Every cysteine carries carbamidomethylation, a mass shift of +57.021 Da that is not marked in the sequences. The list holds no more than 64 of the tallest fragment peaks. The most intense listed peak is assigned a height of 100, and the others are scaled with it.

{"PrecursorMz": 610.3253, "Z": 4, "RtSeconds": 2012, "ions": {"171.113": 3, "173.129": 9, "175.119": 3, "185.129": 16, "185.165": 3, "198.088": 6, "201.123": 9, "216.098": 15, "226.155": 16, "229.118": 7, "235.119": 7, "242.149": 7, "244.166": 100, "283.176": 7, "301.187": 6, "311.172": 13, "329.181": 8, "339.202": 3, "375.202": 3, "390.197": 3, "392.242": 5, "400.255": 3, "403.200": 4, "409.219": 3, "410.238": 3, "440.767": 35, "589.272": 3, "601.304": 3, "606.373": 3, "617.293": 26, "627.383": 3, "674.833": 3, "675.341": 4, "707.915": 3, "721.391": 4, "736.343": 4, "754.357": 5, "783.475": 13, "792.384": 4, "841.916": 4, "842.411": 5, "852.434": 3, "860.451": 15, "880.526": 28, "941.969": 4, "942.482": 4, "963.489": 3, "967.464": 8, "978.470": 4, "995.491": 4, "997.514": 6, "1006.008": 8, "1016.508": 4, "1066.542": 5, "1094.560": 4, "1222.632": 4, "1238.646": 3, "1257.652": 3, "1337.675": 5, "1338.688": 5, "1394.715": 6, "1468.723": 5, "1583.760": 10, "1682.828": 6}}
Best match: AIGASLVDMDKVQLHPTGFVDPK
Estimated probability: 0.90
Modifications: none
Molecular formula: C109H176N28O33S
Calculated monoisotopic mass: 2437.2675 Da
Precursor error: +1.9 ppm
Matched intensity: 43%
Bond coverage: 7 of 22
Source protein: fumarate reductase (NADH) (M513_05825, A0A085NAE4)
Protein positions: 269-291
Taxon: Trichuris suis
Order taken from the database: A1-I2, A4-L6, V7-V12, Q13-L14, P16-D21, P22-K23
Marked peaks:
b2: 185.13
GAS-H2O internal: 198.09
GAS internal: 216.10
y2-H2O: 226.16
b3: 242.15
y2: 244.17
IGAS internal: 329.18
PTGF internal: 403.20
PTGFVD internal: 617.29
b14^2+: 721.39
y8: 860.45
y17^2+: 963.49
y9: 997.51
y11: 1238.65

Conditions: The sample analysed here came from Trichuris suis. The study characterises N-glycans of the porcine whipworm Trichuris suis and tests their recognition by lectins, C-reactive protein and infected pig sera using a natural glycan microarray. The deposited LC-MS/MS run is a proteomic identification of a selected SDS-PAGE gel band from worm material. Protease used: trypsin. Which instrument? Q Exactive.